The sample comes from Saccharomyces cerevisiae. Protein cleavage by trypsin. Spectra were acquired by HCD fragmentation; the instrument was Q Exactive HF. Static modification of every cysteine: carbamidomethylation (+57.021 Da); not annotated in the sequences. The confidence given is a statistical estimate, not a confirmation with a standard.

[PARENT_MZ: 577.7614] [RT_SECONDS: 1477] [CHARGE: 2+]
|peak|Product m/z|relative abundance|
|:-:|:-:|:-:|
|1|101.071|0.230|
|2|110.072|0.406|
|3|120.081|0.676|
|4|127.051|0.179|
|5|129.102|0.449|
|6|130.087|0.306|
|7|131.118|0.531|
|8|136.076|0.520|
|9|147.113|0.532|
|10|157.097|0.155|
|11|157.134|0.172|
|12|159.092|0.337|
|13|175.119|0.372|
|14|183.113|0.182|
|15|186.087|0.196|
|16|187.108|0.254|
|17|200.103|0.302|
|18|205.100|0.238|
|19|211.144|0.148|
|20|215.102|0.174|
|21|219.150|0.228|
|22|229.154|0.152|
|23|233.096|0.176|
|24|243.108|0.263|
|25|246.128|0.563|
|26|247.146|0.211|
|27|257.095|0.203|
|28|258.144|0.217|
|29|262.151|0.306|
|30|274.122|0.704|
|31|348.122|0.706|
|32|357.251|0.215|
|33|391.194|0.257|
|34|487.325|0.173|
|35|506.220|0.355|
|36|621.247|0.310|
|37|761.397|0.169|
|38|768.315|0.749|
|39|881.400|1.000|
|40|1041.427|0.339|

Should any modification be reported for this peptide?
No, there is none to report.

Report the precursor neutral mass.
1153.508 Da, which is the difference m/z − 1.00728 multiplied by 2.

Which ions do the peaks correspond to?
- 120.081: immonium F
- 175.119: y1
- 246.128: a2
- 262.151: y2
- 274.122: b2
- 391.194: y3
- 506.220: y4
- 621.247: y5
- 768.315: y6
- 881.400: y7
- 1041.427: y8

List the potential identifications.
* ICLFDDESR (secure)

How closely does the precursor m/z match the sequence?
The calculated m/z comes out at 577.7610, for an error of +0.8 ppm.

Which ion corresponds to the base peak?
At m/z 881.400: y7, corresponding to the last 7 residues (LFDDESR), charge 1+.